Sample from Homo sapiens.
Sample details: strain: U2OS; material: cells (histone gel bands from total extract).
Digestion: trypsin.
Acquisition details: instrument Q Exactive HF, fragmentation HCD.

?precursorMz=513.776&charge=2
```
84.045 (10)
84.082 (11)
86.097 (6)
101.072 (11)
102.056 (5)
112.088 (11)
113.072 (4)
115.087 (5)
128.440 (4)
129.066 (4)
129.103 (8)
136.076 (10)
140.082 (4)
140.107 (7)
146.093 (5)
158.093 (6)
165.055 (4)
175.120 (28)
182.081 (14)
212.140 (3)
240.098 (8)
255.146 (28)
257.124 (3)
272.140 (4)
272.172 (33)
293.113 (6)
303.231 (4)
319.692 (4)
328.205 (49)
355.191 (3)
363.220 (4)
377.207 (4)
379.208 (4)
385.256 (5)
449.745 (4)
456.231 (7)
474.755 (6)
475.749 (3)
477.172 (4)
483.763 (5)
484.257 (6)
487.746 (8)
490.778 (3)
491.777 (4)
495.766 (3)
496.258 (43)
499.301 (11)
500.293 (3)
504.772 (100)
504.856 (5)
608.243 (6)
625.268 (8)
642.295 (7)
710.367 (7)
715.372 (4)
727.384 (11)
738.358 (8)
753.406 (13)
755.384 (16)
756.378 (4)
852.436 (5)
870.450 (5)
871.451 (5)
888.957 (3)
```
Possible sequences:
1. QQDRNIPR (confidence 0.99)
Formula: C41H71N17O14
Calculated mass: 1025.5366 Da
Intensity explained: 61%
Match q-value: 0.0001
Species: Homo sapiens
Measured neutral mass: 1025.537 Da
Order taken from the database: none
Fragment matches: 175.120 -> y1 | 272.172 -> y2 | 385.256 -> y3 | 499.301 -> y4 | 328.205 -> y5++ | 449.745 -> y7++ | 257.124 -> b2 | 642.295 -> b5 | 755.384 -> b6 | 852.436 -> b7 | 158.093 -> y1-NH3 | 255.146 -> y2-NH3 | 319.692 -> y5-NH3++ | 753.406 -> y6-NH3 | 377.207 -> y6-NH3++ | 240.098 -> b2-NH3 | 625.268 -> b5-NH3 | 738.358 -> b6-NH3 | 101.072 -> a1 | 727.384 -> a6 | 504.772 -> p-H2O++ | 84.045 -> immonium Q-NH3 | 86.097 -> immonium L/I | 112.088 -> immonium R-NH3